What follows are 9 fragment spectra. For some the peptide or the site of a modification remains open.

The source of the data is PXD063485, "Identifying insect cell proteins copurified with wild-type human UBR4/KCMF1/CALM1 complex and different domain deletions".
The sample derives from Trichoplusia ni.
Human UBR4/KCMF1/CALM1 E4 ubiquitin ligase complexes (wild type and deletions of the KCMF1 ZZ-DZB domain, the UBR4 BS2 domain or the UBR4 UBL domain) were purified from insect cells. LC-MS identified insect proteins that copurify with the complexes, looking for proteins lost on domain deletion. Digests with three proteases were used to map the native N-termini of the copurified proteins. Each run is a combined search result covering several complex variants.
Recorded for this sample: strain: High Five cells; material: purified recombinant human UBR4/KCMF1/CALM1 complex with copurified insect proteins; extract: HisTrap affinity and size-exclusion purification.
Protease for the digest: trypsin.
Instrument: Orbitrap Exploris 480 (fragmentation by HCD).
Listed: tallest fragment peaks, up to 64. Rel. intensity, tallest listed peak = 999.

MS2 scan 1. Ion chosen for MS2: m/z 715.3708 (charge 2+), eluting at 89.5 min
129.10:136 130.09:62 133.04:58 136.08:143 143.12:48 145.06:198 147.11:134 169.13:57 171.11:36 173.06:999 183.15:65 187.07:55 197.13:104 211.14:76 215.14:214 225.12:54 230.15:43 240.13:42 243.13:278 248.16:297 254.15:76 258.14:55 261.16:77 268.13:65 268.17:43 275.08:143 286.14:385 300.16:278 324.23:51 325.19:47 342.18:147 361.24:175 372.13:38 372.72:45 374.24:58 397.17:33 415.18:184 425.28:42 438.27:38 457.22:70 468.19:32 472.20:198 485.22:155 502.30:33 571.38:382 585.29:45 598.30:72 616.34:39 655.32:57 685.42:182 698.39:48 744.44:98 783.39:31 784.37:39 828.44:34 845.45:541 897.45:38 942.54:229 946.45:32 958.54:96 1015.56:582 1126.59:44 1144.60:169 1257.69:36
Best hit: [Carbamyl]-ELEGIC[Carbamidomethyl]NPIITK
How sure: 0.90
Calculated mass: 1428.7283 Da | Intensity explained: 82% | Bond coverage: 10 of 11 | Stretches of unproven order: P8-I9
Peak identities: 129.10 y1-H2O | 130.09 y1-NH3 | 133.04 immonium C(cam) | 143.12 internal-GI-CO | 145.06 a1 | 147.11 y1 | 171.11 internal-GI | 173.06 b1 | 183.15 internal-PI-CO | 187.07 internal-EG | 197.13 internal-IT-H2O | 211.14 internal-PI | 215.14 internal-IT | 225.12 internal-LE-H2O | 230.15 y2-H2O | 243.13 internal-LE | 248.16 y2 | 258.14 a2 | 268.13 b2-H2O | 275.08 internal-C[Carbamidomethyl]N | 286.14 b2 | 300.16 internal-LEG | 324.23 internal-PII | 325.19 internal-NPI | 361.24 y3 | 372.13 internal-C[Carbamidomethyl]NP | 397.17 b3-H2O | 415.18 b3 | 425.28 internal-PIIT | 438.27 internal-NPII | 472.20 b4 | 485.22 internal-IC[Carbamidomethyl]NP | 571.38 y5 | 585.29 b5 | 685.42 y6 | 845.45 y7 | 958.54 y8 | 1015.56 y9 | 1126.59 y10-H2O | 1144.60 y10 | 1257.69 y11

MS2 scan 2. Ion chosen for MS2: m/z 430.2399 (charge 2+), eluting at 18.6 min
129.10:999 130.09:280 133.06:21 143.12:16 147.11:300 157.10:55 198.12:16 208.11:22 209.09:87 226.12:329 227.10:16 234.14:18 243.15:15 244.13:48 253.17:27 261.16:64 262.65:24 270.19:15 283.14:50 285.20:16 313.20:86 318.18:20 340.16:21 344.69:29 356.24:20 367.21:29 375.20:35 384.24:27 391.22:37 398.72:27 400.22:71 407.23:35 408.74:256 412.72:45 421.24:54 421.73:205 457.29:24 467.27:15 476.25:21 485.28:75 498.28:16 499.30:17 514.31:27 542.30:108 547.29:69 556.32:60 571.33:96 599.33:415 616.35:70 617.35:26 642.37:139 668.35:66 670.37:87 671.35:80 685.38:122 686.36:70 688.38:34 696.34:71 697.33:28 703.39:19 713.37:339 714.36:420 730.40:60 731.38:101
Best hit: [Carbamyl]-LRATGGNK
How sure: 0.90
Calculated mass: 858.4672 Da | Intensity explained: 62% | Bond coverage: 7 of 7 | Protein: 40S ribosomal protein S14 (LOC113500782, A0A7E5WBC0) | Stretches of unproven order: none
Peak identities: 129.10 a1 | 130.09 y1-NH3 | 147.11 y1 | 157.10 b1 | 234.14 b4-H2O(2+) | 243.15 b4(2+) | 244.13 y2-NH3 | 261.16 y2 | 262.65 b5-H2O(2+) | 285.20 a2 | 313.20 b2 | 318.18 y3 | 356.24 a3 | 367.21 b3-NH3 | 375.20 y4 | 384.24 b3 | 421.24 p-H2O(2+) | 421.73 p-NH3(2+) | 457.29 a4 | 467.27 b4-H2O | 476.25 y5 | 485.28 b4 | 514.31 a5 | 542.30 b5 | 547.29 y6 | 571.33 a6 | 599.33 b6 | 685.38 y7-H2O | 686.36 y7-NH3 | 696.34 b7-NH3 | 703.39 y7 | 713.37 b7

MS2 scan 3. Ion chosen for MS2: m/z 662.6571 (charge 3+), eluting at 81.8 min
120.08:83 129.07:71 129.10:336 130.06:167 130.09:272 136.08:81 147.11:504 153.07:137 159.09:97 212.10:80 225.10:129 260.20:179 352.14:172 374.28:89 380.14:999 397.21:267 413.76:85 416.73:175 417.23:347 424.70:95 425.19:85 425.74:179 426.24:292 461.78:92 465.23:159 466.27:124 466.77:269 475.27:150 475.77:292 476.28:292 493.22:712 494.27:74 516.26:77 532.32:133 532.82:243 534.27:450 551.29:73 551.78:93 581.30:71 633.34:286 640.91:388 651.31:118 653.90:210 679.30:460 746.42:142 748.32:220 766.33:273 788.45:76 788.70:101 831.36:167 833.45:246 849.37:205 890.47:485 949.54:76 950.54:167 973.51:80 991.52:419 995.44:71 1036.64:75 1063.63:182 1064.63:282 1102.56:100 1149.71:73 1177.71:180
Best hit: C[Pyro-carbamidomethyl]VHIWSTQTGSLVHSYK
How sure: 0.70
Peak identities: 129.10 y1-H2O | 130.09 y1-NH3 | 136.08 immonium Y | 147.11 y1 | 159.09 immonium W | 225.10 internal-HS | 352.14 a3 | 380.14 b3 | 397.21 y3 | 425.19 b7-H2O(2+) | 465.23 a4 | 493.22 b4 | 516.26 y4-H2O | 534.27 y4 | 551.29 y10-H2O(2+) | 551.78 y10-NH3(2+) | 633.34 y5 | 651.31 a5 | 679.30 b5 | 746.42 y6 | 748.32 b6-H2O | 766.33 b6 | 833.45 y7 | 849.37 b7-H2O | 890.47 y8 | 973.51 y9-H2O | 991.52 y9 | 995.44 b8 | 1102.56 y10-NH3

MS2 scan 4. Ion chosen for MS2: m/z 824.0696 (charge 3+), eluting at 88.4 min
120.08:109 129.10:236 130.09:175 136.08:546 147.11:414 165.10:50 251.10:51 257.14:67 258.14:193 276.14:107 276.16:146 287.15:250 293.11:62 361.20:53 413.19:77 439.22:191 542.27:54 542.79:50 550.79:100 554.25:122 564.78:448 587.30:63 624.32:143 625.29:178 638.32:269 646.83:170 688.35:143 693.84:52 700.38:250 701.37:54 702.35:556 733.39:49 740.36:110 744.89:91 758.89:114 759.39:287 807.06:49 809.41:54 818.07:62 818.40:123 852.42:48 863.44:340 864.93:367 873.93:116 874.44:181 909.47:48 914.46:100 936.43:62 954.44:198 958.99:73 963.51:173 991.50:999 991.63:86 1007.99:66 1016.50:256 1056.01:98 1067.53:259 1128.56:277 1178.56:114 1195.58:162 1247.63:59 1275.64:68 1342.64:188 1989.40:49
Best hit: [Carbamidomethyl]-FRPELYQHFQIETVADYEK
How sure: 0.50
Next best: FRPE[Carbamidomethyl]LYQHFQIETVADYEK (0.10)
Peak identities, assuming the first: 120.08 immonium F | 129.10 y1-H2O | 130.09 y1-NH3 | 136.08 immonium Y | 147.11 y1 | 258.14 y2-H2O | 276.14 internal-FQ | 276.16 y2 | 293.11 internal-YE | 361.20 b2 | 413.19 internal-QHF | 439.22 y3 | 542.27 internal-LYQH | 554.25 y4 | 564.78 b8(2+) | 587.30 b4 | 625.29 y5 | 638.32 b9(2+) | 693.84 b10-NH3(2+) | 700.38 b5 | 702.35 b10(2+) | 740.36 y12(2+) | 758.89 b11(2+) | 818.07 p-H2O(3+) | 818.40 p-NH3(3+) | 863.44 b6 | 864.93 b13-H2O(2+) | 873.93 b13(2+) | 874.44 b13(2+) iso1 | 914.46 b14-H2O(2+) | 936.43 y8-H2O | 954.44 y8 | 958.99 b15(2+) | 963.51 a7 | 991.50 b7 | 1007.99 b16-NH3(2+) | 1016.50 b16(2+) | 1067.53 y9 | 1128.56 b8 | 1178.56 y10-NH3 | 1195.58 y10 | 1247.63 a9 | 1275.64 b9 | 1342.64 y11

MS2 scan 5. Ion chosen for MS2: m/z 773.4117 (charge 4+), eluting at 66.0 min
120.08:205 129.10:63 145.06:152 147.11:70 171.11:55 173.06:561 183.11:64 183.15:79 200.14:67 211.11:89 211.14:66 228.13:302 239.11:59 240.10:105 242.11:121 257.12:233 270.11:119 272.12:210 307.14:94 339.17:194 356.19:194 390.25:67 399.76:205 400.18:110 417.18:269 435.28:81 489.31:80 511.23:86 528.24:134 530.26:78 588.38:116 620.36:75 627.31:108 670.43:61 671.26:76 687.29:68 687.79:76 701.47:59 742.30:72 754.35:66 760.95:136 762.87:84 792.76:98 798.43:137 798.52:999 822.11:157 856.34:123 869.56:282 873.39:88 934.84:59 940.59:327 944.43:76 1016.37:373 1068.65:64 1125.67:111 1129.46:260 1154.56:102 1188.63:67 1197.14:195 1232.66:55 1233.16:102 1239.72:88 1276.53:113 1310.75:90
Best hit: [Carbamyl]-EVQQVAPTNTSKDEPIANGQAAPIVVSRK
How sure: 0.90
Calculated mass: 3089.6105 Da | Intensity explained: 64% | Bond coverage: 19 of 28 | Protein: Venom dipeptidyl peptidase 4 (LOC113501552, A0A7E5WD01) | Stretches of unproven order: P7-E14, P15-I16, S27-R28
Peak identities: 129.10 y1-H2O | 145.06 a1 | 147.11 y1 | 171.11 internal-VA | 173.06 b1 | 183.15 internal-PI-CO | 200.14 internal-VQ-CO | 211.14 internal-PI | 228.13 internal-VQ | 257.12 internal-QQ | 272.12 b2 | 356.19 internal-VQQ | 390.25 y3 | 399.76 y7(2+) | 400.18 b3 | 435.28 y8(2+) | 489.31 y4 | 528.24 b4 | 588.38 y5 | 620.36 y12(2+) | 627.31 b5 | 701.47 y6 | 760.95 y15(2+) | 798.43 y23(3+) | 798.52 y7 | 822.11 y24(3+) | 869.56 y8 | 940.59 y9 | 1068.65 y10 | 1125.67 y11 | 1188.63 y23-NH3(2+) | 1197.14 y23(2+) | 1232.66 y24(2+) | 1233.16 y24(2+) iso1 | 1239.72 y12 | 1310.75 y13

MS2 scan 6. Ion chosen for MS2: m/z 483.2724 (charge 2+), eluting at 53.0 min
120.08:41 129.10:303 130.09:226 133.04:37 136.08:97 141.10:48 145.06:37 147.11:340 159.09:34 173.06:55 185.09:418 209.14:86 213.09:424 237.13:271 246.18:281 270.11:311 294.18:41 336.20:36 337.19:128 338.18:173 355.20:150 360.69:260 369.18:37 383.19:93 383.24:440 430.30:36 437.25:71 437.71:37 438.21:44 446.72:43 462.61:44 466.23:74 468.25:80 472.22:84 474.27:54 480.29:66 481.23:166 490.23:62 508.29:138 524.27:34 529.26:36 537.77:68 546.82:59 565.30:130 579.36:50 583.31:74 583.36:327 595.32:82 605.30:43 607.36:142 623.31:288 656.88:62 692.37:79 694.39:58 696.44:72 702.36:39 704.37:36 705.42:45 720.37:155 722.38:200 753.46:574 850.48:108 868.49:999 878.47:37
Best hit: PDGLTVHVK
How sure: 0.99
Calculated mass: 964.5342 Da | Intensity explained: 73% | Bond coverage: 7 of 8 | Protein: Large ribosomal subunit protein uL6 (LOC113497792, A0A7E5VYY3) | Stretches of unproven order: T5-V6
Peak identities: 129.10 y1-H2O | 130.09 y1-NH3 | 145.06 internal-DG-CO | 147.11 y1 | 173.06 internal-DG | 185.09 a2 | 209.14 internal-VH-CO | 213.09 b2 | 237.13 internal-VH | 246.18 y2 | 270.11 b3 | 336.20 internal-VHV | 338.18 internal-TVH | 355.20 a4 | 360.69 b7(2+) | 383.19 b4 | 383.24 y3 | 437.25 internal-TVHV | 466.23 b5-H2O | 474.27 p-H2O(2+) | 565.30 b6-H2O | 583.31 b6 | 583.36 y5 | 692.37 a7 | 696.44 y6 | 702.36 b7-H2O | 720.37 b7 | 753.46 y7 | 850.48 y8-H2O | 868.49 y8

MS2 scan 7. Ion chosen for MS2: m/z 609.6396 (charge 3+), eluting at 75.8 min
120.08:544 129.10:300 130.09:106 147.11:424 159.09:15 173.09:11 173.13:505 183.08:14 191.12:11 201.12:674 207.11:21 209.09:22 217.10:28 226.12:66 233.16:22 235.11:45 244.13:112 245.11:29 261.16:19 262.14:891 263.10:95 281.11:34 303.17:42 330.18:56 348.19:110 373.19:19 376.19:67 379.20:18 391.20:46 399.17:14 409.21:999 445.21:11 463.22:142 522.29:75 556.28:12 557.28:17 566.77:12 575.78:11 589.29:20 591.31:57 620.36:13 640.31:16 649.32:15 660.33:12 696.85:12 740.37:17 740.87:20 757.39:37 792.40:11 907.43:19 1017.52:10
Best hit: LGIKPMWEDPANVN[Deamidated]GGK
How sure: 0.65
Peak identities: 129.10 y1-H2O | 130.09 y1-NH3 | 147.11 y1 | 159.09 immonium W | 244.13 y3-NH3 | 261.16 y3 | 376.19 y4 | 379.20 y8(2+) | 575.78 b10-NH3(2+) | 589.29 y6 | 660.33 y7 | 757.39 y8

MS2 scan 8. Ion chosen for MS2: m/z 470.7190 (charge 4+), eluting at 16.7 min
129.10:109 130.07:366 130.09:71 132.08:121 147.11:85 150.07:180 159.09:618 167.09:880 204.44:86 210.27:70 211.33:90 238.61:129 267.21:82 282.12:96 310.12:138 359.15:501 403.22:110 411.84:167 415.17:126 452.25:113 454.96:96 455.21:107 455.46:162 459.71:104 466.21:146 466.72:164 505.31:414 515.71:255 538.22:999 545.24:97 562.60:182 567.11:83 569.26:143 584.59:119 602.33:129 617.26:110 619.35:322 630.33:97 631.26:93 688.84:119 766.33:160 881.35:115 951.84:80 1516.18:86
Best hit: [Carbamidomethyl]-HDGHDRQGDWNTRTK
How sure: 0.35
Next best: H[Carbamidomethyl]DGHDRQGDWNTRTK (0.35); HDGH[Carbamidomethyl]DRQGDWNTRTK (0.10); HD[Carbamidomethyl]GHDRQGDWNTRTK (0.05)
Protein: La-related protein 1-like (LOC113508673, A0A7E5X2W4)
Peak identities, assuming the first: 129.10 y1-H2O | 130.09 y1-NH3 | 147.11 y1 | 159.09 immonium W | 167.09 a1 | 282.12 a2 | 310.12 b2 | 359.15 b9(3+) | 403.22 y6(2+) | 466.21 p-H2O(4+) | 505.31 y4 | 538.22 b9(2+) | 562.60 y14(3+) | 602.33 y5-NH3 | 619.35 y5 | 631.26 b10(2+) | 688.84 y11(2+)

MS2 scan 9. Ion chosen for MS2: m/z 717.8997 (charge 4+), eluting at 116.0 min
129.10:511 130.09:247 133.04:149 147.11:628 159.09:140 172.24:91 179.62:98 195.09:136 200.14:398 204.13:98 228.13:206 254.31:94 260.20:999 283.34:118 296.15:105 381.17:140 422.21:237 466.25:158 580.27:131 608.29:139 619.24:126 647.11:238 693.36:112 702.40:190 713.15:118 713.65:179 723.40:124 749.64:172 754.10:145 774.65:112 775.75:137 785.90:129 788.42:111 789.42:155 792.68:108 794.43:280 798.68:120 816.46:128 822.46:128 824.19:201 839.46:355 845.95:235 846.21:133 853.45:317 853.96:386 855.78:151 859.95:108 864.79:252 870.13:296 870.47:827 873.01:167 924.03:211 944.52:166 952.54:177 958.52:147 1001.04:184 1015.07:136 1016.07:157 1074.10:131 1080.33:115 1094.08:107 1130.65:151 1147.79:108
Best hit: NLGHWLGMLTLARNQPILHVDIDLK via the M+1 peak
How sure: 0.99
Calculated mass: 2866.5640 Da | Intensity explained: 59% | Bond coverage: 13 of 24 | Protein: CCR4-NOT transcription complex subunit 1 (LOC113504324, A0A7E5WNX7) | Stretches of unproven order: N1-L2, G3-H4, G7-T10, A12-N14, P16-I17, V20-D23
Peak identities: 129.10 y1-H2O | 130.09 y1-NH3 | 147.11 y1 | 159.09 immonium W | 195.09 internal-GH | 200.14 a2 | 228.13 b2 | 260.20 y2 | 381.17 internal-GHW | 422.21 b4 | 608.29 b5 | 702.40 y6 | 713.15 p-H2O(4+) | 723.40 b13-H2O(2+) | 754.10 y20(3+) | 789.42 b14(2+) | 816.46 y14(2+) | 839.46 y7 | 853.45 b15(2+) | 853.96 b15(2+) iso1 | 870.13 b23(3+) | 870.47 b23(3+) iso1 | 873.01 y15(2+) | 952.54 y8 | 958.52 b17(2+) | 1074.10 y19(2+) | 1130.65 y20(2+)